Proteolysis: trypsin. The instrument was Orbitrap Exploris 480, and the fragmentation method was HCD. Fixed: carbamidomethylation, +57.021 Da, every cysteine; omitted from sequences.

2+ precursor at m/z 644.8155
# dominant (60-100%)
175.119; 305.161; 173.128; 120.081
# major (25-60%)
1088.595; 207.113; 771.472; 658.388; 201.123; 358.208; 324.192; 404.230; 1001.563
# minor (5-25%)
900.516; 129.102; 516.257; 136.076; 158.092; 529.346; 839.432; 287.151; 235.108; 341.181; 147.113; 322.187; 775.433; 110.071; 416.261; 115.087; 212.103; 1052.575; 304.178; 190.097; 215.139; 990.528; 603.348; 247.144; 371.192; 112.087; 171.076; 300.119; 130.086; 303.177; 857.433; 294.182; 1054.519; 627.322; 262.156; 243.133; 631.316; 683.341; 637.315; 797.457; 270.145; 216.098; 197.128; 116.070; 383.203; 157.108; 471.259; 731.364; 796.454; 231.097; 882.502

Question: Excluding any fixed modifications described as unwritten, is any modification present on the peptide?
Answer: Yep: oxidation on M8.

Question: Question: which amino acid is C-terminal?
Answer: Lysine, i.e. K.

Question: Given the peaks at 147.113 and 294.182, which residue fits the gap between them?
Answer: Subtraction gives 147.069, which matches the residue mass of phenylalanine (F) (147.068).

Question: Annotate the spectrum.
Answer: y(1) +K at 147.113, y(2) +F at 294.182, y(5) +EM[Oxidation]I at 683.341, y(7) +GV at 839.432, y(9) +SQ at 1054.519, b(2) +SF at 235.108, y(1)-H2O at 129.102, y(1)-NH3 at 130.086, y(7)-CH4SO at 775.433, y(9)-CH4SO at 990.528, a(2) at 207.113, F immonium at 120.081

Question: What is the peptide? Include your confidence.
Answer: SFSQGVEM[Oxidation]IFK (prob. 0.98)

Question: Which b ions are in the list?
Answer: b2.

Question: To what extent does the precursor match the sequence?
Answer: theoretical_mz=644.8157; error=-0.4 ppm.

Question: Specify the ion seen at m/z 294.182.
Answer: Ion y(2) is the peak at m/z 294.182: the last 2 residues (FK), charge 1+.

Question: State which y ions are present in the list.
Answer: y1, y2, y5, y7 and y9.